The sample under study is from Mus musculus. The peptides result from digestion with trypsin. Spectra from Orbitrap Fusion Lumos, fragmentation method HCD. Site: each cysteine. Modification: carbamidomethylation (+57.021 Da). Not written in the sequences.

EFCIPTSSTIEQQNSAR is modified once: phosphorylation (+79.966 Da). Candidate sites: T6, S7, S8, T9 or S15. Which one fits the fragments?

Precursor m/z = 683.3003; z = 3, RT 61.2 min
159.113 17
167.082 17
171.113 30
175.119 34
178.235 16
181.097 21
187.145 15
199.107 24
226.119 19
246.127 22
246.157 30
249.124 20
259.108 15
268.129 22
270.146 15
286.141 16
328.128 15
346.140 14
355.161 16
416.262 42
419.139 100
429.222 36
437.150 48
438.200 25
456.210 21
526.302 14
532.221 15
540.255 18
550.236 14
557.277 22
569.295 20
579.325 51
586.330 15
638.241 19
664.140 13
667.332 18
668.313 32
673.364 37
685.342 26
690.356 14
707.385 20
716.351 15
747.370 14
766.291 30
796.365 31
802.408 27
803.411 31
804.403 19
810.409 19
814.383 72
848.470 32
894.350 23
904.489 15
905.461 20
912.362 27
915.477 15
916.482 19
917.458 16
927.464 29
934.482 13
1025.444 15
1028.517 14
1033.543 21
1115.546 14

Ion evidence (y5++ at 328.128, y7 at 912.362 and y8 at 1025.444) fits S15, not T9. Localization to S15 is in line with y5++ at 328.128, y7 at 912.362 and y8 at 1025.444; localization to S8 is not. Modification at S15 explains y5++ at 328.128, y7 at 912.362 and y8 at 1025.444; modification at S7 does not. The position is S15, as in EFCIPTSSTIEQQNS[Phospho]AR.

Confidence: very high
Matched peaks: 171.113 (PT-CO internal); 175.119 (y1); 181.097 (PT-H2O internal); 199.107 (PT internal); 246.157 (y2); 249.124 (a2); 259.108 (b2-H2O); 268.129 (PTS-H2O internal); 286.141 (PTS internal); 328.128 (y5++); 419.139 (b3-H2O); 429.222 (y4-H3PO4); 437.150 (b3); 532.221 (b4-H2O); 550.236 (b4); 557.277 (y5-H3PO4); 685.342 (y6-H3PO4); 766.291 (y6-NH3); 814.383 (y7-H3PO4); 894.350 (y7-H2O); 912.362 (y7); 927.464 (y8-H3PO4); 1025.444 (y8); 1028.517 (y9-H3PO4); 1115.546 (y10-H3PO4)